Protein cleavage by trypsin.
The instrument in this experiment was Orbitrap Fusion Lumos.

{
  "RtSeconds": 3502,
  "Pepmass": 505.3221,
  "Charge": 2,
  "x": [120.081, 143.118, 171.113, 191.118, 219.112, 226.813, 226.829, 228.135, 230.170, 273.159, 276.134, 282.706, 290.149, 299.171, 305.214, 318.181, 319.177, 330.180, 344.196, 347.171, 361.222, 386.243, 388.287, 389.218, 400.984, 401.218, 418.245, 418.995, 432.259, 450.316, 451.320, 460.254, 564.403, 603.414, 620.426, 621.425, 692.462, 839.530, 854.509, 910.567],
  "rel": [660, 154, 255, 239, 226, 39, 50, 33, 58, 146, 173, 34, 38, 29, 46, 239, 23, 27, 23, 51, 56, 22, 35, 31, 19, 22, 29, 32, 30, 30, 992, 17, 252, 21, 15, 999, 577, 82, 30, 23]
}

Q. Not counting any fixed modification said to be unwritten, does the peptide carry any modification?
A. Yes. Modification list: a TMTpro tag on K7.

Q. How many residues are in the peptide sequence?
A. It contains 7 residues.

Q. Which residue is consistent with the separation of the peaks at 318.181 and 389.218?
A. The two peaks differ by 71.037; this matches alanine (A), residue mass 71.037.

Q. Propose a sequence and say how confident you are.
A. VAFAGLK(tmtpro)
Estimated confidence: almost certain, 99%
Other possibilities: none in contention

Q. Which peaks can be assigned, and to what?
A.
* 120.081 = immonium F
* 143.118 = a2
* 171.113 = b2
* 191.118 = int AF-CO
* 219.112 = int AF
* 276.134 = int FAG
* 290.149 = int AFA
* 305.214 = cleaved tag
* 318.181 = b3
* 347.171 = int AFAG
* 361.222 = a4
* 389.218 = b4
* 451.320 = y1
* 564.403 = y2
* 603.414 = y3-H2O
* 621.425 = y3
* 692.462 = y4
* 839.530 = y5
* 910.567 = y6

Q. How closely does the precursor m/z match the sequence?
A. Since the calculated m/z is 505.3219, the error works out to +0.4 ppm.